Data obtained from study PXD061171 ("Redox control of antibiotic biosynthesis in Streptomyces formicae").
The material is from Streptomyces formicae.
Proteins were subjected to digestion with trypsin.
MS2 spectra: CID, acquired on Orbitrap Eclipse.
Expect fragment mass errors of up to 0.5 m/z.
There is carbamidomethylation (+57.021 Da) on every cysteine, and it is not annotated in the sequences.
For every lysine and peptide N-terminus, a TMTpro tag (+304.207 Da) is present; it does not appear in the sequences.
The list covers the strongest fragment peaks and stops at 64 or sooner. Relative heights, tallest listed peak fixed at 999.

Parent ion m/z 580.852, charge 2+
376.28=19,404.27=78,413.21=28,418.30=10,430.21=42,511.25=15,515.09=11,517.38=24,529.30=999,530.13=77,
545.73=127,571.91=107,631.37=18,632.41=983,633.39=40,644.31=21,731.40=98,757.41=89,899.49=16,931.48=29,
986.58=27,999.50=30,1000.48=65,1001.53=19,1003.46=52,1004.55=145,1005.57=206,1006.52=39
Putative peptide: VLDVPASR
Confidence: 0.99
Modified residues: only the fixed ones
Chemical formula: C45[13C]7H90N12[15N]2O15
Matched intensity: 78%
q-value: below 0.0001
Source protein: Cytochrome (KY5_6931, A0A291QJP6)
Location: 178-185
Stretches of unproven order: P5-A6
Fragment ions:
m/z 529.30: y5
m/z 632.41: b3
m/z 571.91: precursor-H2O++
m/z 731.40: b4
m/z 757.41: y7
m/z 404.27: b1
m/z 530.13: y5 isotope
m/z 430.21: y4
m/z 633.39: b3 isotope
m/z 413.21: y4-NH3
m/z 986.58: b7
m/z 517.38: b2
m/z 644.31: y6
m/z 376.28: a1
m/z 899.49: b6
m/z 511.25: y5-H2O